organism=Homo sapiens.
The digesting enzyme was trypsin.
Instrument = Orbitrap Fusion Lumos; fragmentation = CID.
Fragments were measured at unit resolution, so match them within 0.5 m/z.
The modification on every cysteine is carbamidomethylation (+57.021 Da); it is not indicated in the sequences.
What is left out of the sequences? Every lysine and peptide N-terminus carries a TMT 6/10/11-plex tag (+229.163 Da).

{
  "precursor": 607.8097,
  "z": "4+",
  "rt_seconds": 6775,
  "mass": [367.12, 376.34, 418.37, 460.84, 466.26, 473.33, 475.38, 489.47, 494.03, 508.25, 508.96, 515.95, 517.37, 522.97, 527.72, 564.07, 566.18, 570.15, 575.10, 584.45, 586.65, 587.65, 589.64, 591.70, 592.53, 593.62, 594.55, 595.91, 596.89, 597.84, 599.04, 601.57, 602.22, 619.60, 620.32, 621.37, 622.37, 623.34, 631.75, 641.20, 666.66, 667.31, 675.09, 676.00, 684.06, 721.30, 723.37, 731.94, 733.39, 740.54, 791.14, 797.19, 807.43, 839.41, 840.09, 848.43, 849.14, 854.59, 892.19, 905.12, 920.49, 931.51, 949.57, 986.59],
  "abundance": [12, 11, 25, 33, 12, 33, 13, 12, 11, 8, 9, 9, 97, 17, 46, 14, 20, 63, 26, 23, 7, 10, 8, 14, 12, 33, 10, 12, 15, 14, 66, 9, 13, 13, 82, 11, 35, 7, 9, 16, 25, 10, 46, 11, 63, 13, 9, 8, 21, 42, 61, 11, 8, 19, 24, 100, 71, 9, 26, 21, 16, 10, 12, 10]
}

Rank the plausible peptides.
  DQFLDTLQAHGHDVNSFVR, probability 99%

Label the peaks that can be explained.
473.33 → b2
508.25 → y4
515.95 → y9^2
527.72 → y14^3
570.15 → b13^3
584.45 → y10^2
620.32 → b3
621.37 → b3 M+1
622.37 → y5
623.34 → y5 M+1
684.06 → y12^2
721.30 → y6
733.39 → b4
740.54 → y13^2
791.14 → y14^2
797.19 → b12^2
848.43 → b5 or y15^2
854.59 → b13^2
905.12 → y16^2
931.51 → b6-18
949.57 → b6

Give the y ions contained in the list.
y4, y5, y6, y9, y10, y12, y13, y14 and y16.

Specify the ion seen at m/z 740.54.
m/z 740.54 is labelled y13^2, which refers to the last 13 residues (LQAHGHDVNSFVR), charge 2+.